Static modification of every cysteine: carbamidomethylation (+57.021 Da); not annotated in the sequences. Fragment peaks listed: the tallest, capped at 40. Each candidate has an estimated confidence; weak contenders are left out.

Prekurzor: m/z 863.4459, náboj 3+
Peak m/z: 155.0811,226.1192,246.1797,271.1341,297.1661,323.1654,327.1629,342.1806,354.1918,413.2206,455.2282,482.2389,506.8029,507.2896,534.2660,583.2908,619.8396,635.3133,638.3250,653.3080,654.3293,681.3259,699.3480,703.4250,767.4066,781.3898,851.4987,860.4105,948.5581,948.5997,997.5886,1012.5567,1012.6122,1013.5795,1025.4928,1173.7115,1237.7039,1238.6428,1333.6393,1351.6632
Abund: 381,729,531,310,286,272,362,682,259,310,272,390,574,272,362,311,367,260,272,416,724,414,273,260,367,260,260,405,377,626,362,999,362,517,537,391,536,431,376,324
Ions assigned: 246.1797 (y(2)), 1012.6122 (y(10)), 506.8029 (y(10)^2), 1237.7039 (y(13)), 342.1806 (b(5)), 413.2206 (b(6)), 699.3480 (b(9)), 1025.4928 (b(13)), 1351.6632 (b(17)), 948.5997 (y(10)-64), 1173.7115 (y(13)-64), 681.3259 (b(9)-18), 1333.6393 (b(17)-18), 226.1192 (int. PAG), 583.2908 (int. PPLAGM[+15.9949])
Suggested sequence: GAAAAATGQPGTAPAGTPGAPPLAGM[+15.9949]AIVK
Assignment confidence: tentative, 60%

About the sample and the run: The sample analysed here came from Homo sapiens. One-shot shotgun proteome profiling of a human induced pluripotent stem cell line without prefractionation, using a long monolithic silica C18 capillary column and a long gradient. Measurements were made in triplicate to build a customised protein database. Enzyme used for proteolysis: trypsin. Measurements were performed with TripleTOF 5600 as the instrument.